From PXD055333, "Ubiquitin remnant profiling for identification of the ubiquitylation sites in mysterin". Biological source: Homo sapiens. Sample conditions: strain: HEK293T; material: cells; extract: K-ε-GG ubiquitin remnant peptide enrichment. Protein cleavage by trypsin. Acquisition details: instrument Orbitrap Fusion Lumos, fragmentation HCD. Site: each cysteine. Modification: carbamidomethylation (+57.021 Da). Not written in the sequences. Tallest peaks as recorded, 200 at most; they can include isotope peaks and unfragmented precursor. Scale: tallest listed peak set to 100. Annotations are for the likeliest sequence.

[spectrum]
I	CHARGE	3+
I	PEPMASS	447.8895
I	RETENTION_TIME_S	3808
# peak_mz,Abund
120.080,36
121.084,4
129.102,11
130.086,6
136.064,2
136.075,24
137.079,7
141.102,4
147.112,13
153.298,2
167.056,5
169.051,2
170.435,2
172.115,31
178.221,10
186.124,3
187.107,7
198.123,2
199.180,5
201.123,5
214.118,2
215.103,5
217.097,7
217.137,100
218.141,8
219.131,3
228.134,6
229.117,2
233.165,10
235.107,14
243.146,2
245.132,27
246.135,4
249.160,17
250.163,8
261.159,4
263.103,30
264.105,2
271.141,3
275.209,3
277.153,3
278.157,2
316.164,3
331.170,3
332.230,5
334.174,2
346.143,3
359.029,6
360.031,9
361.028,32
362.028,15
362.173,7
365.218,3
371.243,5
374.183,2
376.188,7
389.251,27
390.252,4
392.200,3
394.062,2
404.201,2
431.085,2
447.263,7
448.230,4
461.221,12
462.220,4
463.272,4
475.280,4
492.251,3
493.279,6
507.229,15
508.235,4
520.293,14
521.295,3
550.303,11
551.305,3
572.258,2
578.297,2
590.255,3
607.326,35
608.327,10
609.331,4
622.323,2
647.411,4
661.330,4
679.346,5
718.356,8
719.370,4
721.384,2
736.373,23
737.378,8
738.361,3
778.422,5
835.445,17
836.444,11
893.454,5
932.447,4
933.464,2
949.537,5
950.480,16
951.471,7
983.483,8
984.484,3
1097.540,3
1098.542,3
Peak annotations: {"147.112": "y(1)", "389.251": "y(2)", "520.293": "y(3)", "607.326": "y(4)", "736.373": "y(5)", "835.445": "y(6)", "950.480": "y(7)", "1097.540": "y(8)", "245.132": "b(2)", "392.200": "b(3)", "507.229": "b(4)", "129.102": "y(1)-H2O", "130.086": "y(1)-NH3", "371.243": "y(2)-H2O", "718.356": "y(5)-H2O", "932.447": "y(7)-H2O", "374.183": "b(3)-H2O", "217.137": "a(2)", "187.107": "int(DV-CO)", "201.123": "int(VE-CO)", "215.103": "int(DV)", "229.117": "int(VE)", "233.165": "int(IF-CO)", "235.107": "int(FD-CO)", "261.159": "int(IF)", "263.103": "int(FD)", "362.173": "int(FDV)", "376.188": "int(IFD)", "461.221": "int(SMK[GG])", "120.080": "imm(F)", "121.084": "imm(F) M+1", "218.141": "a(2) M+1", "246.135": "b(2) M+1", "264.105": "int(FD) M+1", "390.252": "y(2) M+1", "462.220": "int(SMK[GG]) M+1", "508.235": "b(4) M+1", "521.295": "y(3) M+1", "608.327": "y(4) M+1", "609.331": "y(4) M+2", "737.378": "y(5) M+1", "836.444": "y(6) M+1", "1098.542": "y(8) M+1"}
Candidates:
- MIFDVESMK[GG]K | confident, 99%
PTMs: a diglycine remnant of ubiquitin on K9
Elemental formula: C58H96N14O18S2
Error: -0.1 ppm
Share of listed intensity explained: 60%
Protein match: Poly [ADP-ribose] polymerase 1 (PARP1, P09874)
Position in protein: 675-684
Neutral mass: 1340.647 Da
Residues the ladder does not order: M1-I2